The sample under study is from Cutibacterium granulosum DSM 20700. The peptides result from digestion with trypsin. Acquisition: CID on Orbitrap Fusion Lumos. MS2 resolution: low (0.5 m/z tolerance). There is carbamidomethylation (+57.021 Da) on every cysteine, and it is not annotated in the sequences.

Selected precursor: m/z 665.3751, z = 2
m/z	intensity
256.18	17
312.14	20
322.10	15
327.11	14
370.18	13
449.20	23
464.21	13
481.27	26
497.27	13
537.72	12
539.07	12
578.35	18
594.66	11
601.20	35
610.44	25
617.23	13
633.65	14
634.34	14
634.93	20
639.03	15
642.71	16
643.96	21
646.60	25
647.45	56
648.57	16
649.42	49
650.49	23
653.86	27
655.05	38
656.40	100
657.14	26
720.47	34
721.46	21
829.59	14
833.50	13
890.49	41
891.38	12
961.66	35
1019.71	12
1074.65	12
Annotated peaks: b3 = 256.18, y2 = 312.14, y3 = 449.20, y9 2+ = 481.27, b6 = 497.27, y4 = 578.35, y11 2+ = 594.66, b7 = 610.44, y5 = 649.42, y5 M+1 = 650.49, precursor-H2O 2+ = 656.40, y6 = 720.47, y6 M+1 = 721.46, y7 = 833.50, y8 = 890.49, y8 M+1 = 891.38, y9 = 961.66, y10 = 1074.65
Peptide call: AALLAGLAAEHHR
Posterior probability: 99%
Theoretical neutral mass: 1328.7313 Da
Precursor error: +3.3 ppm
Explained intensity: 53%
Precursor neutral mass: 1328.736 Da
Order taken from the database: H12-R13